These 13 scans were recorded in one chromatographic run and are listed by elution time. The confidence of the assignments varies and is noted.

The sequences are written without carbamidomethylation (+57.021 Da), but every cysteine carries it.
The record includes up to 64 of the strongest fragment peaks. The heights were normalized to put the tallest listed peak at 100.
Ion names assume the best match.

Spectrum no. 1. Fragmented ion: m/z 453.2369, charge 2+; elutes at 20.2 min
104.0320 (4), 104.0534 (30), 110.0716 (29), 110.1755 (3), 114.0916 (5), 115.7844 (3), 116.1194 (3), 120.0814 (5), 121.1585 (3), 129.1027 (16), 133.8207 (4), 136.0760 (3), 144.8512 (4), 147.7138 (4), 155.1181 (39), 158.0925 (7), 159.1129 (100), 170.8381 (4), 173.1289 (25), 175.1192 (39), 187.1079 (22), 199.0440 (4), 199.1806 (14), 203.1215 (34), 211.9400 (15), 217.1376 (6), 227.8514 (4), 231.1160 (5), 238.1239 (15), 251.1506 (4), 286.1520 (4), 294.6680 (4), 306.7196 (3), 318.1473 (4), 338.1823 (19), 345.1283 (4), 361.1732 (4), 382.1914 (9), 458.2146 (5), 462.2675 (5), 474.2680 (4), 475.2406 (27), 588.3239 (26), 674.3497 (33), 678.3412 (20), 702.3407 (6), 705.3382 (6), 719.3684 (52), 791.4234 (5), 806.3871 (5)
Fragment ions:
104.0534  immonium M
110.0716  immonium H
136.0760  immonium Y
158.0925  y(1)-NH3
159.1129  a(2)
175.1192  y(1)
187.1079  b(2)
203.1215  internal-VM-CO
231.1160  internal-VM
251.1506  internal-LH
286.1520  y(4)-NH3++
294.6680  y(4)++
318.1473  b(3)
338.1823  y(2)
382.1914  internal-MLH
458.2146  y(3)-NH3
475.2406  y(3)
588.3239  y(4)
702.3407  y(5)-NH3
719.3684  y(5)
Likeliest peptide: SVMLHYR
P(correct): 98%
Close rivals: none

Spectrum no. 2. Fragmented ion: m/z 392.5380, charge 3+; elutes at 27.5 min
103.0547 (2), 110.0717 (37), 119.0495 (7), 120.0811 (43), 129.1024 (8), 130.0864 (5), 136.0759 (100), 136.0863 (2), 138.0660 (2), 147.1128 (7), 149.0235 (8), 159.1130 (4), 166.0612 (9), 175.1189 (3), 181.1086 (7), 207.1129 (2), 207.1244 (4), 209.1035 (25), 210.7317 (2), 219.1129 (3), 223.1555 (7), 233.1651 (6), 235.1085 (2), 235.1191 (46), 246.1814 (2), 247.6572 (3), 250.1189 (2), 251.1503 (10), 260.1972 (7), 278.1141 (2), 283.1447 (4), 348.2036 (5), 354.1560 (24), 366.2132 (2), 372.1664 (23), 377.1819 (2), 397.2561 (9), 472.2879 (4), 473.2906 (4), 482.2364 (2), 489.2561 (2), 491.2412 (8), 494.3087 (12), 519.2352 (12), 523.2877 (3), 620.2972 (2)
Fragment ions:
110.0717  immonium H
120.0811  immonium F
129.1024  y(1)-H2O
130.0864  y(1)-NH3
136.0759  immonium Y
147.1128  y(1)
181.1086  a(2)
207.1129  internal-AY-CO
207.1244  internal-PH-CO
209.1035  b(2)
223.1555  internal-HL-CO
235.1085  internal-AY
235.1191  internal-PH
247.6572  y(4)++
251.1503  internal-HL
260.1972  y(2)
348.2036  internal-PHL
354.1560  b(3)-H2O
372.1664  b(3)
397.2561  y(3)
491.2412  a(4)
494.3087  y(4)
519.2352  b(4)
Likeliest peptide: HAYFYPHLK
P(correct): 99%
Close rivals: none

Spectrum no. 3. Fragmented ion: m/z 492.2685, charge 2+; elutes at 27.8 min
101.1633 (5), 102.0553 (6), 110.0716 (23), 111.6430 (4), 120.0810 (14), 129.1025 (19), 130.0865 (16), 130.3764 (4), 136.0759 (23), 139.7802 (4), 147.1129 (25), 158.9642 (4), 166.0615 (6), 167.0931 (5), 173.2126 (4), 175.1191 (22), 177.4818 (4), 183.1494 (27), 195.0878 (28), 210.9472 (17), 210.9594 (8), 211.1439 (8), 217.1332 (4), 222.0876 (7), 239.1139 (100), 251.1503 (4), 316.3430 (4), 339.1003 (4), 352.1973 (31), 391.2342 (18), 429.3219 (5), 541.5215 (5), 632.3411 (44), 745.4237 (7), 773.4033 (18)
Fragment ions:
102.0553  immonium E
110.0716  immonium H
175.1191  y(1)
239.1139  b(2)
251.1503  internal-HL
352.1973  b(3)
632.3411  y(5)
745.4237  y(6)
Likeliest peptide: THLNTLER
P(correct): 85%
Close rivals: another sequence or form [15%]

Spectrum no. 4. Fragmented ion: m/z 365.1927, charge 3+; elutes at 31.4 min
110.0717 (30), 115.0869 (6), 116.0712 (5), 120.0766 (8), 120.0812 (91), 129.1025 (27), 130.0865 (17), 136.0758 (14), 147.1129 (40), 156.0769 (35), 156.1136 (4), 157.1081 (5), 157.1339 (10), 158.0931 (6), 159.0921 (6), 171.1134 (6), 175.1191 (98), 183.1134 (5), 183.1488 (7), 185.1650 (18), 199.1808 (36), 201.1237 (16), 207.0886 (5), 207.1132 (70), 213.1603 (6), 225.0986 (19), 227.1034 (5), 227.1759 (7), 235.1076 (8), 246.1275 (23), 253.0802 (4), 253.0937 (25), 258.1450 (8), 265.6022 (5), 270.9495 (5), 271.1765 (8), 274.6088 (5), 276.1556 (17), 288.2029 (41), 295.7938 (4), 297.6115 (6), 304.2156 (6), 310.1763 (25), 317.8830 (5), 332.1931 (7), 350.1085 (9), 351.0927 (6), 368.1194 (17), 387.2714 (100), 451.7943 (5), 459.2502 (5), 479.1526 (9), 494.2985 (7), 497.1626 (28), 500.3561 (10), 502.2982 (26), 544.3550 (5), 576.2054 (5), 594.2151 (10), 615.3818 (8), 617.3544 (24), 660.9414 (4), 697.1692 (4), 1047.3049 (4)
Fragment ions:
110.0717  immonium H
157.1081  y(1)-H2O
158.0931  y(1)-NH3
175.1191  y(1)
225.0986  a(2)
253.0937  b(2)
271.1765  y(2)-NH3
288.2029  y(2)
297.6115  b(5)++
350.1085  b(3)-H2O
368.1194  b(3)
387.2714  y(3)
479.1526  b(4)-H2O
497.1626  b(4)
500.3561  y(4)
576.2054  b(5)-H2O
594.2151  b(5)
Likeliest peptide: DHDEPIVLR
P(correct): 99%
Close rivals: none

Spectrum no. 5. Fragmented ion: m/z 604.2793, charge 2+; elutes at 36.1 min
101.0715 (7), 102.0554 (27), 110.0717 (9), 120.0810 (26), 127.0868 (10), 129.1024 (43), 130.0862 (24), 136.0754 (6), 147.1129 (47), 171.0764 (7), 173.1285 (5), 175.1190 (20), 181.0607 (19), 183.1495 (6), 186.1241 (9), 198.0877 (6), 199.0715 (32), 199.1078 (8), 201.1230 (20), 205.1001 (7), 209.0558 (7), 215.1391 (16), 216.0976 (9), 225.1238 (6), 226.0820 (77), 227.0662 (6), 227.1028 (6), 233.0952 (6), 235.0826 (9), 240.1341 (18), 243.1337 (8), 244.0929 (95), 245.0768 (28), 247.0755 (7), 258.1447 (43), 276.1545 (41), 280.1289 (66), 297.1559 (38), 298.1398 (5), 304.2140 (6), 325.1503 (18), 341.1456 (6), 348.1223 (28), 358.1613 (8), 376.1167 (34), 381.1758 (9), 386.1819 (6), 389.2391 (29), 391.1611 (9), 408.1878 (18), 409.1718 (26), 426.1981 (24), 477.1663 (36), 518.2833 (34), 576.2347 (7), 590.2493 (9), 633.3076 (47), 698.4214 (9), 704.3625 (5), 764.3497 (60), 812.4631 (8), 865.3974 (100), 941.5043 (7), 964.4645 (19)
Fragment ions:
102.0554  a(1)
129.1024  y(1)-H2O
130.0862  y(1)-NH3
147.1129  y(1)
173.1285  internal-VT-CO
201.1230  internal-VT
205.1001  internal-TM-CO
215.1391  internal-EI-CO
216.0976  a(2)
225.1238  internal-EI-H2O
226.0820  b(2)-H2O
227.0662  b(2)-NH3
233.0952  internal-TM
243.1337  internal-EI
244.0929  b(2)
245.0768  internal-DE
247.0755  internal-MD
258.1447  y(2)-H2O
276.1545  y(2)
325.1503  b(3)-H2O
348.1223  internal-TMD
358.1613  internal-DEI
376.1167  internal-MDE
389.2391  y(3)
426.1981  b(4)-H2O
477.1663  internal-TMDE
518.2833  y(4)
633.3076  y(5)
764.3497  y(6)
865.3974  y(7)
964.4645  y(8)
Likeliest peptide: ENVTMDEIEK
P(correct): 99%
Close rivals: none

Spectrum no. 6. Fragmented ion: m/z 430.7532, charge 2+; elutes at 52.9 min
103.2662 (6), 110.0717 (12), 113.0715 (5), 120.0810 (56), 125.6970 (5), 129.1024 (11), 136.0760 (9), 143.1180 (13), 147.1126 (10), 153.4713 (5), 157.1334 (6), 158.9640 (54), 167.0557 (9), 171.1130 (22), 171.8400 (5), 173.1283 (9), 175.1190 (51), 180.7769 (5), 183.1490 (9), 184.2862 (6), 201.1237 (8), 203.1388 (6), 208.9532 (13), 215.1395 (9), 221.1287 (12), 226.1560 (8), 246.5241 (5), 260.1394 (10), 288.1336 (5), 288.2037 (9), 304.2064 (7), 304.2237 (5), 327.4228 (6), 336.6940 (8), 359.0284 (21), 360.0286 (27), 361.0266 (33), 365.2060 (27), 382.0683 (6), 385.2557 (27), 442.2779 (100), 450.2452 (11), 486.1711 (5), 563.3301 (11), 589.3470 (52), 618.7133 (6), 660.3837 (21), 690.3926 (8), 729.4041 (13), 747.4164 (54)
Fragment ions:
120.0810  immonium F
143.1180  a(2)
171.1130  b(2)
175.1190  y(1)
288.2037  y(2)
336.6940  y(6)-H2O++
365.2060  y(7)-H2O++
385.2557  y(3)
442.2779  y(4)
589.3470  y(5)
690.3926  y(6)
729.4041  y(7)-H2O
747.4164  y(7)
Likeliest peptide: LGTFGPLR
P(correct): 99%
Close rivals: none

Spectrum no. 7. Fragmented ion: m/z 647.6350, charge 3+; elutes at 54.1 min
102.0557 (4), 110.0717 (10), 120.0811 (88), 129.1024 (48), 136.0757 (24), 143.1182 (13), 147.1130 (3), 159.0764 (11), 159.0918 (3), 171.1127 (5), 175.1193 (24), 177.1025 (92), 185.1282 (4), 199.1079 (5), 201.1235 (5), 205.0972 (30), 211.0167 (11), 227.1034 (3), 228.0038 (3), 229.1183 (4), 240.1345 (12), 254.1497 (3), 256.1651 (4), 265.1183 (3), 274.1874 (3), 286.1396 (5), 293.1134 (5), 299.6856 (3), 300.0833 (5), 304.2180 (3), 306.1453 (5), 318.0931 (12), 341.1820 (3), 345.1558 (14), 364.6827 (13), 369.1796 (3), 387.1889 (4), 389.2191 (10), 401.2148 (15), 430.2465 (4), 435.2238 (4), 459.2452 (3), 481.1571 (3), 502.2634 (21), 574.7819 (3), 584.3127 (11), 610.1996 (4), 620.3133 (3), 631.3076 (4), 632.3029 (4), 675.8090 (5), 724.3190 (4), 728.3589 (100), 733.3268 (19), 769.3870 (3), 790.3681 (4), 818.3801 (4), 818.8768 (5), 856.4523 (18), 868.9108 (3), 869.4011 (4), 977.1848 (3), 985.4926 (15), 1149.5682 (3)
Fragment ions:
102.0557  immonium E
120.0811  immonium F
136.0757  immonium Y
143.1182  internal-GI-CO
159.0764  internal-TG
171.1127  internal-GI
175.1193  y(1)
177.1025  a(2)
199.1079  internal-TP
201.1235  internal-ID-CO
205.0972  b(2)
227.1034  internal-PE
229.1183  internal-ID
265.1183  internal-YE-CO
286.1396  internal-GID
293.1134  internal-YE
300.0833  internal-DSD-H2O
306.1453  b(3)
318.0931  internal-DSD
345.1558  b(4)-H2O
364.6827  y(6)++
387.1889  internal-TGID
401.2148  y(3)
481.1571  internal-DSDY
502.2634  y(4)
574.7819  y(9)++
631.3076  y(5)
632.3029  y(10)++
675.8090  y(11)++
724.3190  y(12)-H2O++
728.3589  y(6)
733.3268  y(12)++
818.3801  y(14)++
818.8768  y(14)++ isotope
856.4523  y(7)
868.9108  y(15)++
985.4926  y(8)
Likeliest peptide: GFTGIDSDYEKPETPER
P(correct): 99%
Close rivals: none

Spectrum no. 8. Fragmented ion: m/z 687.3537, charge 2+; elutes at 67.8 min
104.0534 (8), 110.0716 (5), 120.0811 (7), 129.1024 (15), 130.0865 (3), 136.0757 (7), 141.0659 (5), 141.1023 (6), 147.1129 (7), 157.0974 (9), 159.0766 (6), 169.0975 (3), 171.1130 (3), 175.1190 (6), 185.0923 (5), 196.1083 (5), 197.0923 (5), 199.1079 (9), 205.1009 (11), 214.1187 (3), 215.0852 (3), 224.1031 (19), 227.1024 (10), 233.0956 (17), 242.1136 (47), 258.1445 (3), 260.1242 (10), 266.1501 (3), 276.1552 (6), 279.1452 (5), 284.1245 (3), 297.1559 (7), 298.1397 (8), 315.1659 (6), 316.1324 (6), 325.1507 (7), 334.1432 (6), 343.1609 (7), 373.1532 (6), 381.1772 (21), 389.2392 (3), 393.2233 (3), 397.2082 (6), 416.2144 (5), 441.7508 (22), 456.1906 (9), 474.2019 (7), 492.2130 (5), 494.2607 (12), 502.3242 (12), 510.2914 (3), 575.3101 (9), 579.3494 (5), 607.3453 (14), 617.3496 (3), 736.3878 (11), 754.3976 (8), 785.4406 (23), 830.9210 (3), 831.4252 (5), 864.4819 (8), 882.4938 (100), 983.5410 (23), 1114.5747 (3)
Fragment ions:
104.0534  immonium M
129.1024  y(1)-H2O
130.0865  y(1)-NH3
141.0659  b(2)-H2O
141.1023  internal-PA-CO
147.1129  y(1)
159.0766  b(2)
169.0975  internal-PA
171.1130  internal-TP-CO
199.1079  internal-TP
205.1009  internal-TM-CO
215.0852  internal-TM-H2O
233.0956  internal-TM
242.1136  b(3)-H2O
258.1445  y(2)-H2O
260.1242  b(3)
266.1501  internal-PPA
276.1552  y(2)
284.1245  internal-PAD
316.1324  internal-TTM-H2O
334.1432  internal-TTM
373.1532  b(4)-H2O
381.1772  internal-PPAD
389.2392  y(3)
393.2233  y(7)++
397.2082  internal-PADL
441.7508  y(8)++
474.2019  b(5)-H2O
492.2130  b(5)
494.2607  internal-PPADL
502.3242  y(4)
510.2914  internal-PADLI
607.3453  internal-PPADLI
617.3496  y(5)
785.4406  y(7)
864.4819  y(8)-H2O
882.4938  y(8)
983.5410  y(9)
1114.5747  y(10)
Likeliest peptide: GTTMTPPADLIEK
P(correct): 99%
Close rivals: none

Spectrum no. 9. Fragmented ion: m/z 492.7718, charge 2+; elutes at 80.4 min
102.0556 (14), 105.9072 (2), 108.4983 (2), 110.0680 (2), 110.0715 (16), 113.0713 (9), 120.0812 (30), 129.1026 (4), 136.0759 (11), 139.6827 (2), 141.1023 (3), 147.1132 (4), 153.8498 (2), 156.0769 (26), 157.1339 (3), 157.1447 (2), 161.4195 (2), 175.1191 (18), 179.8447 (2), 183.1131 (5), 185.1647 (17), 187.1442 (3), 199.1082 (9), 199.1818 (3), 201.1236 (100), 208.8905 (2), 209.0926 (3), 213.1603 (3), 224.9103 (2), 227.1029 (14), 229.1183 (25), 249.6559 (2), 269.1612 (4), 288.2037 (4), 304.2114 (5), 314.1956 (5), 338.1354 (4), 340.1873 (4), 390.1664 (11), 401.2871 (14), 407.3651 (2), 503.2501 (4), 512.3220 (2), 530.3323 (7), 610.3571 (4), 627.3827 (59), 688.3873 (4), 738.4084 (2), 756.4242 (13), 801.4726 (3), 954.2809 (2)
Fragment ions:
102.0556  immonium E
175.1191  y(1)
199.1082  internal-EP-CO
201.1236  a(2)
209.0926  internal-EP-H2O
227.1029  internal-EP
229.1183  b(2)
288.2037  y(2)
314.1956  y(5)++
340.1873  internal-LEP
401.2871  y(3)
512.3220  y(4)-H2O
530.3323  y(4)
610.3571  y(5)-NH3
627.3827  y(5)
738.4084  y(6)-H2O
756.4242  y(6)
Likeliest peptide: DLEPELLR
P(correct): 99%
Close rivals: none

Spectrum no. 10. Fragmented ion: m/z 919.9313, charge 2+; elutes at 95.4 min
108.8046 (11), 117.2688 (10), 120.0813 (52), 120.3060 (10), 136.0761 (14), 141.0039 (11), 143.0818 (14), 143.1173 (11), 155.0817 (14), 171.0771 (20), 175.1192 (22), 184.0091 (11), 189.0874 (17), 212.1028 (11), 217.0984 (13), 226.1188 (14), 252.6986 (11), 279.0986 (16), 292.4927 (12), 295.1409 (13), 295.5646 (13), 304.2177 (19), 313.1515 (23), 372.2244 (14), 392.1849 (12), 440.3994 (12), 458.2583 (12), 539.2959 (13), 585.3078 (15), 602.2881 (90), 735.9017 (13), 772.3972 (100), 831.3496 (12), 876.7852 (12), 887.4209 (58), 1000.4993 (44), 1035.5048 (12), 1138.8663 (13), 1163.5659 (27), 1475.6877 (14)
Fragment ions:
120.0813  immonium F
136.0761  immonium Y
175.1192  y(1)
212.1028  internal-PN
217.0984  b(2)-H2O
295.1409  internal-PNT-H2O
313.1515  internal-PNT
602.2881  y(5)
772.3972  y(7)
887.4209  y(8)
1000.4993  y(9)
1163.5659  y(10)
1475.6877  y(13)
Likeliest peptide: FSEPNTYIDGLPSQDR
P(correct): 90%
Close rivals: none

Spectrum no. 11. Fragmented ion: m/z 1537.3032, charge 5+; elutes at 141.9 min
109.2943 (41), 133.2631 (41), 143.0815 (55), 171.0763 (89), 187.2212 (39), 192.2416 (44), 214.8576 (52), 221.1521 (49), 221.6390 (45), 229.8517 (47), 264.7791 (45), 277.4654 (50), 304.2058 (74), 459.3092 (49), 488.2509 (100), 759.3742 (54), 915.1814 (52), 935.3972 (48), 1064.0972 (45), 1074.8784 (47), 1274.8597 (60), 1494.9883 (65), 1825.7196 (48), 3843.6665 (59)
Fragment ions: none
Likeliest peptide: no reliable match

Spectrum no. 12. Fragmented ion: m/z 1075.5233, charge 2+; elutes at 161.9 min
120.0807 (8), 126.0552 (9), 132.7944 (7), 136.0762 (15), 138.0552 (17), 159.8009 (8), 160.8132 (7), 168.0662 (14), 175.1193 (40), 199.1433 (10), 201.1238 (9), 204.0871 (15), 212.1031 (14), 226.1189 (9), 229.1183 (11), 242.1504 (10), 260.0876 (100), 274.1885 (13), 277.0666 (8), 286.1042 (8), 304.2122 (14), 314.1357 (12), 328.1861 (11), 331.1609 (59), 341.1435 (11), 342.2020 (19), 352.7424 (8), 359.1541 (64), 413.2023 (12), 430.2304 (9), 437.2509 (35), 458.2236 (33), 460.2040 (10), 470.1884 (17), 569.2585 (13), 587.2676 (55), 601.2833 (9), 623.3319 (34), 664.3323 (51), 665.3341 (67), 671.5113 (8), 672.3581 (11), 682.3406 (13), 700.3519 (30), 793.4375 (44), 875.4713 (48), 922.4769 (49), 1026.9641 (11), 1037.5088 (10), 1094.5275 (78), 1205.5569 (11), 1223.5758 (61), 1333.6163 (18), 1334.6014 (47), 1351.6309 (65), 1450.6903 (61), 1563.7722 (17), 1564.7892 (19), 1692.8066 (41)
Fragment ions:
136.0762  immonium Y
175.1193  y(1)
199.1433  internal-VV
201.1238  internal-VE-CO
229.1183  internal-VE
260.0876  b(3)
274.1885  y(2)
328.1861  internal-VVE
331.1609  a(4)
341.1435  b(4)-H2O
342.2020  internal-VEL
359.1541  b(4)
430.2304  a(5)
437.2509  y(3)
458.2236  b(5)
569.2585  b(6)-H2O
587.2676  b(6)
623.3319  y(4)
672.3581  a(7)
682.3406  b(7)-H2O
700.3519  b(7)
793.4375  y(6)
922.4769  y(7)
1037.5088  y(8)
1094.5275  y(9)
1205.5569  y(10)-H2O
1223.5758  y(10)
1333.6163  y(11)-H2O
1334.6014  y(11)-NH3
1351.6309  y(11)
1450.6903  y(12)
1563.7722  y(13)
1692.8066  y(14)
Likeliest peptide: SGDVVELVQEGDEGLWYVR
P(correct): 99%
Close rivals: none

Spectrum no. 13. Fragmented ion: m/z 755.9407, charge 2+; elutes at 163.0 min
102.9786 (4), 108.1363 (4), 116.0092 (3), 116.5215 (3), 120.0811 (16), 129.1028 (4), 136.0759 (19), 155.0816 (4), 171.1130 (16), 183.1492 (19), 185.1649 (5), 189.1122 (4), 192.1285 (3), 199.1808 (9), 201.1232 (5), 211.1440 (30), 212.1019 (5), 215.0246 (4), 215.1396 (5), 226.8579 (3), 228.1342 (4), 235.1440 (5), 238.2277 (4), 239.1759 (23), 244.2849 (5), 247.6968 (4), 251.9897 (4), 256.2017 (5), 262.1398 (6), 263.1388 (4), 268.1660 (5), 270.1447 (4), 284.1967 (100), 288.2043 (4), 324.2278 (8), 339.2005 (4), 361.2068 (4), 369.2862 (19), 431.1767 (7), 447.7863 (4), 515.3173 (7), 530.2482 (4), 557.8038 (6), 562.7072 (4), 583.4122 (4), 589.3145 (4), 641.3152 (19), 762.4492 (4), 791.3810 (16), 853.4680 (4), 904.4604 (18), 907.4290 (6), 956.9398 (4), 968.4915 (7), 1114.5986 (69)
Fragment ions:
129.1028  y(1)-H2O
171.1130  b(2)
183.1492  internal-IP-CO
201.1232  internal-IS
211.1440  internal-IP
256.2017  a(3)
262.1398  y(2)
284.1967  b(3)
324.2278  internal-LIP
361.2068  y(3)
431.1767  internal-ISDD
557.8038  y(10)++
589.3145  y(5)
641.3152  internal-PLISDD
791.3810  y(7)
904.4604  y(8)
1114.5986  y(10)
Likeliest peptide: LGLIPLISDDIVDK
P(correct): 99%
Close rivals: none

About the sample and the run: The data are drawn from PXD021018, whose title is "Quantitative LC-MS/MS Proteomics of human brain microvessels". The sample comes from Homo sapiens. Label-free quantitative proteomics of microvessels isolated from human brain samples to measure drug-metabolizing enzymes, transporters and other proteins for use in physiologically based pharmacokinetic models. The samples are individual donor brains. Cleavage enzyme: trypsin. Which instrument and fragmentation? Q Exactive HF and HCD.